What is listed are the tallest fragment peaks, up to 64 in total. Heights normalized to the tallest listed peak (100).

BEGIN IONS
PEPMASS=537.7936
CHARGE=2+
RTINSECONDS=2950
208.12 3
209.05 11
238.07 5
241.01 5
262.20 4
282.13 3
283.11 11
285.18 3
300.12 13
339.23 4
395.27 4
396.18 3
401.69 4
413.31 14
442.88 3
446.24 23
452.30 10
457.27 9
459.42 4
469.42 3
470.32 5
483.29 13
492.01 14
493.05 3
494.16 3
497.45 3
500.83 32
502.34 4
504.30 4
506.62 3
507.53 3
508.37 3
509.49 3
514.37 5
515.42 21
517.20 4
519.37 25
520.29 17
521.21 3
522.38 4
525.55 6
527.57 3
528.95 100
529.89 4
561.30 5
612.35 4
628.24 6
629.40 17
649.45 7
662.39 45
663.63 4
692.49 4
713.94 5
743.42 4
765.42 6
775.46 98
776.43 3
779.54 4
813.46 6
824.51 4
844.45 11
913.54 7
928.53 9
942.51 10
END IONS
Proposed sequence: [+57.0215]-NKITDAIDK (85%)
Modified residues: carbamidomethylation on the N-terminus; Formula: C45H79N13O17; Calculated mass: 1073.5717 Da; Bond coverage: 7 of 8; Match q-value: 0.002; Source protein: UPF0337 protein SAV1625 (SAV1625, Q99TM4); Taxon: Staphylococcus aureus; Precursor neutral mass: 1073.573 Da; Stretches of unproven order: A6-I7
Interpreted peaks:
262.20 y2
282.13 b2-H2O
283.11 b2-NH3
300.12 b2
395.27 b3-H2O
413.31 b3
446.24 y4
452.30 y8²⁺
514.37 b4
528.95 p-H2O²⁺
561.30 y5
612.35 b5-NH3
629.40 b5
662.39 y6
775.46 y7
776.43 y7 iso1
813.46 b7
928.53 b8

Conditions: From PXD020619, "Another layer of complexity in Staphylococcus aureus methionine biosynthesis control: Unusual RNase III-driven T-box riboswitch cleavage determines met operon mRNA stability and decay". Organism(s): Staphylococcus aureus subsp. aureus str. Newman. Digestion protease: trypsin. The data were collected using CID fragmentation. The fragment scans are low resolution (about ±0.5 m/z).